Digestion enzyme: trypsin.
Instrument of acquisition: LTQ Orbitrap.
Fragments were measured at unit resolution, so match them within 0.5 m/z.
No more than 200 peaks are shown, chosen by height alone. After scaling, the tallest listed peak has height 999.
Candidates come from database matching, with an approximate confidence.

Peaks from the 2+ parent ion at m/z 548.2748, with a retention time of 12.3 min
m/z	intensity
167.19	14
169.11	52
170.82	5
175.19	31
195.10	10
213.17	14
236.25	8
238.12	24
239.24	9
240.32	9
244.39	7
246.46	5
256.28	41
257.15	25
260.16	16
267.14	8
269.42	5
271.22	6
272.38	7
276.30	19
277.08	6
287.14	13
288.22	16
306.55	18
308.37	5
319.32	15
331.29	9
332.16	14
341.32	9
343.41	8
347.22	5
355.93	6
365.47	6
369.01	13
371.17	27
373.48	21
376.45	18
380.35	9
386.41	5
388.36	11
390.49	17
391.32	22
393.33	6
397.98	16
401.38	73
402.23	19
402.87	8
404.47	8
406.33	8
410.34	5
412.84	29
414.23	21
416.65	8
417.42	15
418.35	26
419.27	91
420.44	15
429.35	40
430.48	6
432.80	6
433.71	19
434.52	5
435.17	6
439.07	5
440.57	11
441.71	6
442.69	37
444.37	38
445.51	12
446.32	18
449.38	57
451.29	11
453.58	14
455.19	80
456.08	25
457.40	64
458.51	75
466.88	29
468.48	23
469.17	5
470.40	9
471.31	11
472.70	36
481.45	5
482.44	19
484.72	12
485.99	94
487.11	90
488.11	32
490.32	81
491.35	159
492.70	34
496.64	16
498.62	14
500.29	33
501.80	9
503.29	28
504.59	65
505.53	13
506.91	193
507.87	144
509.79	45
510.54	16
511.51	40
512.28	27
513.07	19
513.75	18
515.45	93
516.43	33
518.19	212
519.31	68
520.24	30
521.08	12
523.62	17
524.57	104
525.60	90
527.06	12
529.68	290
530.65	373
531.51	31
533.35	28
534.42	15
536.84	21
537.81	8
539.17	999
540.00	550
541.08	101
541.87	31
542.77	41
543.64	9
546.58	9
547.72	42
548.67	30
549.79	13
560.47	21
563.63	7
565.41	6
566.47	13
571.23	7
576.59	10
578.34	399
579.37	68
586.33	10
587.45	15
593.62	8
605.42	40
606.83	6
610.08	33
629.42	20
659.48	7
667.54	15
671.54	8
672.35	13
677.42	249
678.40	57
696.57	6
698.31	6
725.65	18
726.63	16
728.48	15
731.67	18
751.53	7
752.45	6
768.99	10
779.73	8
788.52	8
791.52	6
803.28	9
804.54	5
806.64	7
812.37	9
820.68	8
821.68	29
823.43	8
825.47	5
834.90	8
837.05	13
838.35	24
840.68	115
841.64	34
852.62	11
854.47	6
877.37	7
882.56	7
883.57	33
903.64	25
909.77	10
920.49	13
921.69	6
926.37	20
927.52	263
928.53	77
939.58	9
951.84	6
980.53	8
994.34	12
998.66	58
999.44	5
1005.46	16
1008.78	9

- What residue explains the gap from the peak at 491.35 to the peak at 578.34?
  A difference of 86.99 is observed; it matches serine (S), residue mass 87.03.

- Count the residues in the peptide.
  Number of residues: 10.

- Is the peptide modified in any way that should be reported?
  None.

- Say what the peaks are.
  175.19 y1, 491.35 y4, 578.34 y5, 677.42 y6, 840.68 y7, 927.52 y8, 169.11 b2, 256.28 b3, 419.27 b4, 518.19 b5, 605.42 b6, 238.12 b3-H2O, 500.29 b5-H2O, 391.32 a4, 490.32 a5, 539.17 prec-H2O 2+, 420.44 b4 13C, 519.31 b5 13C, 579.37 y5 13C, 841.64 y7 13C, 928.53 y8 13C

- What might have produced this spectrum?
  PASYVSTNTR
Match confidence: near certain

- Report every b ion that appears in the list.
  b2, b3, b4, b5 and b6.

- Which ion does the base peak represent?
  The peak at m/z 539.17 comes from prec-H2O 2+, that is, the whole peptide after loss of water.

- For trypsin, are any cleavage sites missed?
  None.